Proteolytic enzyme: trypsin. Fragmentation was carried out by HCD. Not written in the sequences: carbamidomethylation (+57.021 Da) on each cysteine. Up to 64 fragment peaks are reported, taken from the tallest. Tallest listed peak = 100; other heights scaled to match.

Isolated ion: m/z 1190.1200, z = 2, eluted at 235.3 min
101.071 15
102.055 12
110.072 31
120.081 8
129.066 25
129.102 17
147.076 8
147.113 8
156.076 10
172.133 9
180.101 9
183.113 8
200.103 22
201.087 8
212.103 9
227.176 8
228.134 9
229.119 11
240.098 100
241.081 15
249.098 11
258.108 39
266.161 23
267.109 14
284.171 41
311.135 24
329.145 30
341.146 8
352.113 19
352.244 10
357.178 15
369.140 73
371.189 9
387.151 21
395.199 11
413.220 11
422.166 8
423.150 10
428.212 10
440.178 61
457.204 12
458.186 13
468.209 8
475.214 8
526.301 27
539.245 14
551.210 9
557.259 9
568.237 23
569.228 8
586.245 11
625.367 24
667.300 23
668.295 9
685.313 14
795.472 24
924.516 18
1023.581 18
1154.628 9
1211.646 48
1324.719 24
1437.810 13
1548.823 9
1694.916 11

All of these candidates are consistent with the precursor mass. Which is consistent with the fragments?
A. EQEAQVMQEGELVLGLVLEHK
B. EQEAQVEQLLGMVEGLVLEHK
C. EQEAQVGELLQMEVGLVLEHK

B fits best. For the b and y ions, the match counts are 12 for A, 18 for B and 14 for C.

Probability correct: 99%
Labelled peaks: imm(Q) = 101.07, a1 = 102.06, imm(H) = 110.07, y1-H2O = 129.10, y1 = 147.11, internal AQ = 200.10, internal EA = 201.09, internal LL = 227.18, internal QV = 228.13, internal VE = 229.12, b2-H2O = 240.10, b2-NH3 = 241.08, internal EH-H2O = 249.10, b2 = 258.11, y2-H2O = 266.16, internal EH = 267.11, y2 = 284.17, internal QEA-H2O = 311.14, internal QEA = 329.15, internal QVE = 357.18, b3-H2O = 369.14, b3 = 387.15, y3-H2O = 395.20, y3 = 413.22, internal EAQV = 428.21, b4-H2O = 440.18, internal QEAQ = 457.20, b4 = 458.19, y4 = 526.30, b5-H2O = 568.24, b5 = 586.25, y5 = 625.37, b6-H2O = 667.30, b6-NH3 = 668.30, b6 = 685.31, y7 = 795.47, y8 = 924.52, y9 = 1023.58, y10 = 1154.63, y11 = 1211.65, y12 = 1324.72, y13 = 1437.81, y15 = 1694.92